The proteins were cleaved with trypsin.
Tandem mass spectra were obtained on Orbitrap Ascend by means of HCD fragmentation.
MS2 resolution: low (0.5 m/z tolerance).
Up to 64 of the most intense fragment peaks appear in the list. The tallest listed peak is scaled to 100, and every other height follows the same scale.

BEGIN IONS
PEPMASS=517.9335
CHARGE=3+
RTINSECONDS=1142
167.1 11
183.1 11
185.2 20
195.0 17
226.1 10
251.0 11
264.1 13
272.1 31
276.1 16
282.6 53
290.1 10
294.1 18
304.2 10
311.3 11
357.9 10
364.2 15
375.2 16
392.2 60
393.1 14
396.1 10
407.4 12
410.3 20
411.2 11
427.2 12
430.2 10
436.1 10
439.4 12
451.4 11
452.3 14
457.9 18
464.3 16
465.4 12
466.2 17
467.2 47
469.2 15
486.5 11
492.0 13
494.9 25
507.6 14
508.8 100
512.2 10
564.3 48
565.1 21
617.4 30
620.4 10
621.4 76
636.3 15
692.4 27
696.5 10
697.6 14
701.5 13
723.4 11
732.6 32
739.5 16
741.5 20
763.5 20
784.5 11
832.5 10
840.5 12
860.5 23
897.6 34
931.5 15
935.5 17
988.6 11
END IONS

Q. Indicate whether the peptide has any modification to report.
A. Yes, specifically a heavy SILAC label on R1 and a heavy SILAC label on R16.

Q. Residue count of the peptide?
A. Its length is 16 residues.

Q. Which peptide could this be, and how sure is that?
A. R[Label:13C(6)15N(4)]GPAPQDQAGPGGAPR[Label:13C(6)15N(4)]
P(correct): 99%

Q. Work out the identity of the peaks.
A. 185.2 = y1; 282.6 = y6 2+; 304.2 = b3-NH3; 311.3 = y7 2+; 392.2 = b4; 393.1 = b4 iso1; 410.3 = y4; 466.2 = b9 2+; 467.2 = y5; 494.9 = b10 2+; 512.2 = precursor-H2O 3+; 564.3 = y6; 565.1 = y6 iso1; 617.4 = b6; 621.4 = y7; 692.4 = y8; 732.6 = b7; 860.5 = b8; 931.5 = b9; 935.5 = y10; 988.6 = b10